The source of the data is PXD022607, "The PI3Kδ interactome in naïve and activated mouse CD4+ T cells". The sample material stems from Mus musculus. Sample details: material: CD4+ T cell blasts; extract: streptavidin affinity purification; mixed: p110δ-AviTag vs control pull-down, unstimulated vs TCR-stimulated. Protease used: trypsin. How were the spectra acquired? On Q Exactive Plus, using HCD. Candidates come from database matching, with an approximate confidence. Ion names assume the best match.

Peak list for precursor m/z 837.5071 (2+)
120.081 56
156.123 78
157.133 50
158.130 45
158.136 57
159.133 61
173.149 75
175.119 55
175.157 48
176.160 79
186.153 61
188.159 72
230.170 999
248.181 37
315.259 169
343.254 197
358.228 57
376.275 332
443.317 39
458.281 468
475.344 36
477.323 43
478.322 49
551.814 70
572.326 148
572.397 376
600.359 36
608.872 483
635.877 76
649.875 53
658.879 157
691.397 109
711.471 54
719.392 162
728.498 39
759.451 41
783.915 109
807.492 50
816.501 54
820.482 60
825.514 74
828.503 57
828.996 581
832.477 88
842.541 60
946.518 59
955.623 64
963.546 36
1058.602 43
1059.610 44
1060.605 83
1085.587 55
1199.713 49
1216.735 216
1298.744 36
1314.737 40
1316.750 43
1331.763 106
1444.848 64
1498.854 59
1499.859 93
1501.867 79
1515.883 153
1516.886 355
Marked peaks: 376.275 is y_1 +K(+229.16), 475.344 is y_2 +V, 572.397 is y_3 +P, 728.498 is y_4 +R, 842.541 is y_5 +N, 955.623 is y_6 +I, 1216.735 is y_8 +NF, 608.872 is y_8 2+, 1331.763 is y_9 +D, 343.254 is b_1 +(+229.16)-L, 458.281 is b_2 +D, 572.326 is b_3 +N, 719.392 is b_4 +F, 832.477 is b_5 +I, 946.518 is b_6 +N, 551.814 is b_7 2+ +R, 1298.744 is b_9 +PV, 649.875 is b_9 2+, 711.471 is y_4-NH3, 825.514 is y_5-NH3, 1199.713 is y_8-NH3, 600.359 is y_8-NH3 2+, 1314.737 is y_9-NH3, 1085.587 is b_7-NH3, 315.259 is a_1, 691.397 is a_4, 828.503 is parent-H2O 2+, 828.996 is parent-NH3 2+, 120.081 is Imm-F, 230.170 is cleaved tag
Leading candidate: (+229.16)-LDNFINRPVK(+229.16)
How sure: 0.99
Mods: a TMT 6/10/11-plex tag on the N-terminus and a TMT 6/10/11-plex tag on K10
Theoretical neutral mass: 1673.0030 Da
Precursor mass error: -2.0 ppm
Intensity explained: 68%
Protein: Bifunctional ligase/repressor BirA (birA, P06709)
Location: 268-277
Organism: Escherichia coli
Measured neutral mass: 1673.000 Da
Residues whose order the peaks leave open: none